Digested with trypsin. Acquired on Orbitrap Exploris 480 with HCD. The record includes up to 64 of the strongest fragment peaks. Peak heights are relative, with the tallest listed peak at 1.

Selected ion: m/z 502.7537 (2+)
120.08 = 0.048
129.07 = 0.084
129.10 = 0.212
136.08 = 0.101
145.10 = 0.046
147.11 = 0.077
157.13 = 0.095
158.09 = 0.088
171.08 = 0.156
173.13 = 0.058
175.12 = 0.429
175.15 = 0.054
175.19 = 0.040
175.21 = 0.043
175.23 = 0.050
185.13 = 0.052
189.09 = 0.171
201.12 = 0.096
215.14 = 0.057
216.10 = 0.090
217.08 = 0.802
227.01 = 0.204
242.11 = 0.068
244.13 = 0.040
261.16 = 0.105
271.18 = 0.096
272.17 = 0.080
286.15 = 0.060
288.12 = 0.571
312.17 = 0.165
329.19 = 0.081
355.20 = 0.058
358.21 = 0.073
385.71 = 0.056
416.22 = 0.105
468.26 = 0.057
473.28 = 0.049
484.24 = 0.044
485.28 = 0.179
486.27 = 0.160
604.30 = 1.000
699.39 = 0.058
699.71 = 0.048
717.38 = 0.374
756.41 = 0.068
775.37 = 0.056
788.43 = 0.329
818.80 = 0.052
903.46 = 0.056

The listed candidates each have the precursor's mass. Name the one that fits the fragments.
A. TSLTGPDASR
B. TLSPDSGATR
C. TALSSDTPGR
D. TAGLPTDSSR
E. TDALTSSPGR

Result: E, TDALTSSPGR.

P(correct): 99%
Interpreted peaks: 604.30 y6+, 217.08 b2+, 288.12 b3+, 175.12 y1+, 717.38 y7+, 788.43 y8+, 189.09 a2+, 312.17 y3-NH3+, 416.22 y4+, 157.13 internal AL-CO, 158.09 y1-NH3+, 329.19 y3+, 242.11 internal SPG, 699.39 y7-H2O+, 215.14 internal LT, 385.71 y8-H2O++, 903.46 y9+, 185.13 internal AL, 484.24 b5-H2O+